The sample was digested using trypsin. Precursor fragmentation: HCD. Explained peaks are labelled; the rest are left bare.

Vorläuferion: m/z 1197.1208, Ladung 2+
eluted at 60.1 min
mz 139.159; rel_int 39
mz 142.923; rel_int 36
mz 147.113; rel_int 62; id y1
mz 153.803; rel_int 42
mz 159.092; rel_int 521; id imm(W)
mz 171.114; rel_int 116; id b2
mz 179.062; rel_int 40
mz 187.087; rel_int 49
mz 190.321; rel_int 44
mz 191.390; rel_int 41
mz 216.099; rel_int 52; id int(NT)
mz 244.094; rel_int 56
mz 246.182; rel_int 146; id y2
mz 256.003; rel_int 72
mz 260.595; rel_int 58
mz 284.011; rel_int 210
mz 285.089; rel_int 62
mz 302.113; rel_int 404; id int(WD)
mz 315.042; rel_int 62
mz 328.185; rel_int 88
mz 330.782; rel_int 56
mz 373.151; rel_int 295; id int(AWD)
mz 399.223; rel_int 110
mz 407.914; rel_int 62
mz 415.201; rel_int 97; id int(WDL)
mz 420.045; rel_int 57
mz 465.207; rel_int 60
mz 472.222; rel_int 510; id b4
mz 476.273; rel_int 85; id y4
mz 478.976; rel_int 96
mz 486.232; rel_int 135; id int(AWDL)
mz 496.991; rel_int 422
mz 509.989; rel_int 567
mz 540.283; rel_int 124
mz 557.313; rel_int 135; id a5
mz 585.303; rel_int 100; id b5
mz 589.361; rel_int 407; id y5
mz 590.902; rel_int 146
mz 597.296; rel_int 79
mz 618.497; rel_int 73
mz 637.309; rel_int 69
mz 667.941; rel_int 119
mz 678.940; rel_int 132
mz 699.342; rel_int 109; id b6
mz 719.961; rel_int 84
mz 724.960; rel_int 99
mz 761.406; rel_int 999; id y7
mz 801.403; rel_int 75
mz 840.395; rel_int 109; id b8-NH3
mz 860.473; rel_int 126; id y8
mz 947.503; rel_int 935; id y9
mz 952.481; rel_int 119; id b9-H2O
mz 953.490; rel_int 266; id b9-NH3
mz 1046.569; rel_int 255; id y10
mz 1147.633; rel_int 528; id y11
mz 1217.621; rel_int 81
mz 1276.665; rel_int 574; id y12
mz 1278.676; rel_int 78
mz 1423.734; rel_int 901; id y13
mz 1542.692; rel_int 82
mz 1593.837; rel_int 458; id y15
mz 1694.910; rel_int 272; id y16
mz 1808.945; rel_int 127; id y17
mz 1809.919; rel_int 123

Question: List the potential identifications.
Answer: VAWDLNTGIFETVSVGDLTEVK
Reliability: almost certain, 99%
Alternative assignments: none found

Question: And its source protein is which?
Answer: DDB1- and CUL4-associated factor 15 (DCAF15, Q66K64), residues 519 to 540.

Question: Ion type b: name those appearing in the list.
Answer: b2, b4, b5 and b6.

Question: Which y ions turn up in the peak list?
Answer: y1, y2, y4, y5, y7, y8, y9, y10, y11, y12, y13, y15, y16 and y17.